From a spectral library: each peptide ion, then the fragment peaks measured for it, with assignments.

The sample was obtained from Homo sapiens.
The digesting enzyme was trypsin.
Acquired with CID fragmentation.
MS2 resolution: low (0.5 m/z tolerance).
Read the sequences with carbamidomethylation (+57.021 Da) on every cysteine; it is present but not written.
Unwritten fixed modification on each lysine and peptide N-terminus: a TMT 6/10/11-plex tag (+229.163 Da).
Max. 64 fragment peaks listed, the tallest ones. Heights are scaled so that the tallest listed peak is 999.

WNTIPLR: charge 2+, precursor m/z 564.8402
[975.45,123], [974.49,305], [973.53,308], [972.57,281]
[971.57,384], [970.48,164], [955.77,150], [954.55,522] = b6+
[926.52,80], [900.49,110], [899.41,196], [841.36,52] = b5+
[787.55,68], [745.44,269] = b4+ isotope, [744.36,999] = b4+, [727.38,50]
[726.39,167] = b4-H2O+, [723.65,65], [717.45,47], [716.43,122] = a4+
[714.52,85] = y6+ isotope, [713.45,377] = y6+, [701.46,83], [700.40,120]
[696.30,72], [670.50,50], [632.39,89] = b3+ isotope, [631.29,353] = b3+
[613.13,61], [603.33,64] = a3+, [599.38,121] = y5+, [580.19,71]
[559.34,111], [558.44,79], [556.19,920] = precursor-H2O++, [550.74,101]
[549.77,57], [549.13,53], [548.25,96], [546.44,62]
[545.06,49], [543.12,480], [542.05,61], [534.30,51]
[533.17,149], [531.96,61], [530.17,151] = b2+, [524.39,48]
[520.18,72], [498.50,98], [489.24,49], [416.27,193] = b1+
[388.32,62] = a1+, [385.32,299] = y3+, [376.24,126], [369.26,65] = y3-NH3+ isotope
[368.21,496] = y3-NH3+, [343.27,60], [325.26,49], [248.14,50]
[230.22,268], [211.20,54], [183.21,67], [175.14,216] = y1+
Confidence in the match: very strong, 99%

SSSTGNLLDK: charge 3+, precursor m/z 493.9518
[877.42,38] = b7+ isotope, [876.39,121] = b7+, [860.26,15], [859.27,22]
[831.44,18], [830.29,19], [829.33,24], [812.47,51]
[764.40,29] = b6+ isotope, [763.31,125] = b6+, [746.19,10], [683.36,21]
[661.41,12], [644.17,15], [605.35,100] = y3+ isotope, [604.35,314] = y3+
[603.71,31], [592.23,13], [586.30,17], [584.27,25]
[552.94,81] = b9++, [544.07,26], [488.06,94] = precursor-H2O+++, [487.36,22]
[486.60,128], [485.05,62], [481.99,61], [477.90,96]
[474.24,10], [472.93,129], [471.35,21], [469.37,12]
[468.58,24], [463.51,23], [454.99,13], [438.91,999] = b7++
[438.06,10], [430.31,441], [429.39,24], [424.85,37]
[421.34,54], [416.40,24] = y5++, [404.15,12], [382.26,53] = b6++
[377.24,107] = y1+ isotope, [376.27,659] = y1+, [375.29,14], [373.30,14]
[370.20,14], [364.47,13], [359.37,46], [353.26,11]
[343.48,18], [303.27,11], [302.64,58] = y3++, [230.19,35]
[175.15,23]
Confidence in the match: very strong, 98%